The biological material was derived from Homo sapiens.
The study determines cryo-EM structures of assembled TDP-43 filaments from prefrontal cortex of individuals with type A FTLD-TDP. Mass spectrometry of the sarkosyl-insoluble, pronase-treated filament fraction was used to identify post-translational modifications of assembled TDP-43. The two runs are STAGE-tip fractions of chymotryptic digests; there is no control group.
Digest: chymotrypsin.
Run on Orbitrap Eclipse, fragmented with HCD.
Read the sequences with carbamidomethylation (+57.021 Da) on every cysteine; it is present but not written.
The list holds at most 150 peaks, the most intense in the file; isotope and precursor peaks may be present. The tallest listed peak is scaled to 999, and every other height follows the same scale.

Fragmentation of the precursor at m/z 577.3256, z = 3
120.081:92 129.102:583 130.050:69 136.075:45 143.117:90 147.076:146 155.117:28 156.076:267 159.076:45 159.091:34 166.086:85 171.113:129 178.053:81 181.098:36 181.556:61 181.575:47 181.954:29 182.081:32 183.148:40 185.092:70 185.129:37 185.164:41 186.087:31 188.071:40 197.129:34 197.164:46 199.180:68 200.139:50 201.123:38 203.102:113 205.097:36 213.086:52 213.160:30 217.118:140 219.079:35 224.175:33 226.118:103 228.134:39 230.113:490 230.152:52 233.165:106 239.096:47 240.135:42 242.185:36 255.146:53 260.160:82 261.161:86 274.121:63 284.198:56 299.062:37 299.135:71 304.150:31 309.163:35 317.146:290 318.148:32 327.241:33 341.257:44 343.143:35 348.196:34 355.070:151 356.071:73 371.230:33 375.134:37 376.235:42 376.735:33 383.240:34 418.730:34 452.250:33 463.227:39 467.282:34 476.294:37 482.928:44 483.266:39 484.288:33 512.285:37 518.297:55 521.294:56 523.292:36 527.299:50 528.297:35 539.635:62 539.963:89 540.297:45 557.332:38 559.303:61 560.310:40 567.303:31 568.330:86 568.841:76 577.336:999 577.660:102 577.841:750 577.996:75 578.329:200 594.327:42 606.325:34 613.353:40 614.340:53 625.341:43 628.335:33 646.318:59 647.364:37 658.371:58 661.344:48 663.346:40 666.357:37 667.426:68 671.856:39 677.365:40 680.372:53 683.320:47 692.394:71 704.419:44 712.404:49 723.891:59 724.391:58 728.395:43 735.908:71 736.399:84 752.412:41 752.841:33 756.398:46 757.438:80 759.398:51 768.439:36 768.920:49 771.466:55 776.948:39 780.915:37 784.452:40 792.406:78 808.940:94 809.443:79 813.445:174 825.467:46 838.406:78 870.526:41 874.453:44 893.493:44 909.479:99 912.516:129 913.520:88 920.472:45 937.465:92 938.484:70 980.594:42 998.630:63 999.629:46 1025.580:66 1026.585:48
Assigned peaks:
ion	m/z
y1	147.076
y2	260.160
y4++	230.152
y5	606.325
y6	677.365
y8	920.472
y10++	567.303
y13++	723.891
y13+++	482.928
y15++	808.940
b2	171.113
b3	284.198
b10++	527.299
b13++	671.856
b14++	735.908
y1-NH3	130.050
y3-NH3	371.230
y7-CH4SO	728.395
y15-CH4SO++	776.948
b5-NH3	452.250
b10-H2O++	518.297
b13-NH3++	663.346
a2	143.117
y13+++ isotope	483.266
y13++ isotope	724.391
y15++ isotope	809.443
Possible sequences: {"LGLANKNVKDAM(ox)AKIQ": "99%"}
Precursor mass error: -0.4 ppm
Cleavages seen: 11 of 15
From protein: Reticulon-4 (RTN4, Q9NQC3)
Protein positions: 1166-1181
Taxon: Homo sapiens
Neutral mass: 1728.955 Da